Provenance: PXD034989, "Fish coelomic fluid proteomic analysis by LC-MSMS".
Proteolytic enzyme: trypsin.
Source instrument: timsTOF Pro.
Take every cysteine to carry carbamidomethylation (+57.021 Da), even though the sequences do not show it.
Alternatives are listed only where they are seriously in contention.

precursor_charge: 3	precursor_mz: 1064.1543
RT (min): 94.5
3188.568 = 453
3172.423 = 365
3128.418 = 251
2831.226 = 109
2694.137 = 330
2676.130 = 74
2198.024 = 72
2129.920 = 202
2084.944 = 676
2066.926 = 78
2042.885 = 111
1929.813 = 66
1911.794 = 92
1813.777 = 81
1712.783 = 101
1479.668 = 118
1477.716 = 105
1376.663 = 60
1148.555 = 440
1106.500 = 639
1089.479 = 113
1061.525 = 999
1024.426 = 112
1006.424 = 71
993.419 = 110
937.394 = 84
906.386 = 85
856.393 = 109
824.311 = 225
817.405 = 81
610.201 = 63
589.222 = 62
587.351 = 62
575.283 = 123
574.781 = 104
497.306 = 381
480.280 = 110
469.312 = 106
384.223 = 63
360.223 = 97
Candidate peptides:
* MSLSSPVFVPSGDDM(ox)TEVM(ox)ISSTPMEDIR (long shot, 30%)
* M(ox)SLSSPVFVPSGDDMTEVM(ox)ISSTPMEDIR (long shot, 10%)
* M(ox)SLSSPVFVPSGDDM(ox)TEVMISSTPMEDIR (long shot, 5%)
The peaks do not settle the modification site.
Neutral mass: 3189.441 Da
Identified fragments (first sequence):
3188.568 = 453 (unknown)
3172.423 = 365 (unknown)
3128.418 = 251 (unknown)
2831.226 = 109 (unknown)
2694.137 = 330 (unknown)
2676.130 = 74 (unknown)
2198.024 = 72 (unknown)
2129.920 = 202 (unknown)
2084.944 = 676 (unknown)
2066.926 = 78 (unknown)
2042.885 = 111 (b19)
1929.813 = 66 (unknown)
1911.794 = 92 (unknown)
1813.777 = 81 (unknown)
1712.783 = 101 (unknown)
1479.668 = 118 (unknown)
1477.716 = 105 (unknown)
1376.663 = 60 (y12-H2O)
1148.555 = 440 (y10)
1106.500 = 639 (unknown)
1089.479 = 113 (unknown)
1061.525 = 999 (unknown)
1024.426 = 112 (unknown)
1006.424 = 71 (unknown)
993.419 = 110 (unknown)
937.394 = 84 (unknown)
906.386 = 85 (unknown)
856.393 = 109 (unknown)
824.311 = 225 (unknown)
817.405 = 81 (unknown)
610.201 = 63 (unknown)
589.222 = 62 (unknown)
587.351 = 62 (unknown)
575.283 = 123 (y10++ isotope)
574.781 = 104 (y10++)
497.306 = 381 (unknown)
480.280 = 110 (unknown)
469.312 = 106 (unknown)
384.223 = 63 (unknown)
360.223 = 97 (unknown)